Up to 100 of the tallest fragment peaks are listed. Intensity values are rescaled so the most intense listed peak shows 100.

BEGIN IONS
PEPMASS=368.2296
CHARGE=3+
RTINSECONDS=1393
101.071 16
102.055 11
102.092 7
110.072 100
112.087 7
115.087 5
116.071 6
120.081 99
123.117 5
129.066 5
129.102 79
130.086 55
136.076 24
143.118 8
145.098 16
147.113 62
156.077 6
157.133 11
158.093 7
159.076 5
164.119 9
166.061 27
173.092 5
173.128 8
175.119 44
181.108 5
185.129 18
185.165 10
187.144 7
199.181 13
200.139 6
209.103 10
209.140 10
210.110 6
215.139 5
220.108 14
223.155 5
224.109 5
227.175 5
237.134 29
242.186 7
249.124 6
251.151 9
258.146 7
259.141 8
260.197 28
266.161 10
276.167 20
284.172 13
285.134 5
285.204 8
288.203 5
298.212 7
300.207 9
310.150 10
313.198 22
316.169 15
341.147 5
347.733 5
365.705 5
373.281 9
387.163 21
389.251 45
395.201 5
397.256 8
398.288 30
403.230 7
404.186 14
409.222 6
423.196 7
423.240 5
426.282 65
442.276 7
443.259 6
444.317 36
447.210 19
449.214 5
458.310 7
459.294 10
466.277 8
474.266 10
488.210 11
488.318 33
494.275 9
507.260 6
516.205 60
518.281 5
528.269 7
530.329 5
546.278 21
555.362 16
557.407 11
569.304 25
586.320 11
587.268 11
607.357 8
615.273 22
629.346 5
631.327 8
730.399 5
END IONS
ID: QRNFIAILK
Probability: 98%
Modified residues: none
Chemical formula: C51H87N15O12
Theoretical neutral mass: 1101.6659 Da
Error: +1.0 ppm
Bonds covered: 5 of 8
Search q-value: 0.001
Precursor neutral mass: 1101.667 Da
Interpreted peaks: y1 at 147.11; y2 at 260.20; y3 at 373.28; y3(2+) at 187.14; y4 at 444.32; y5 at 557.41; b4 at 546.28; b6 at 730.40; b6(2+) at 365.71; y1-H2O at 129.10; y1-NH3 at 130.09; y2-H2O at 242.19; b4-H2O at 528.27; a1 at 101.07; a4 at 518.28; IAI internal at 298.21; imm(R-NH3) at 112.09; imm(F) at 120.08

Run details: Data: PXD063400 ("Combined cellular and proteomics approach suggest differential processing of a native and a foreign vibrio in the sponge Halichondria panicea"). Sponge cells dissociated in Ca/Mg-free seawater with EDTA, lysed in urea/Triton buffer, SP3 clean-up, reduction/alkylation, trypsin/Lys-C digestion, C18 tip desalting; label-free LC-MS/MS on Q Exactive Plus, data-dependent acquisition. Recorded for this sample: organism: Halichondria panicea; material: dissociated sponge cells. Peptides were generated by digestion with trypsin. Spectra from Q Exactive Plus, fragmentation method HCD.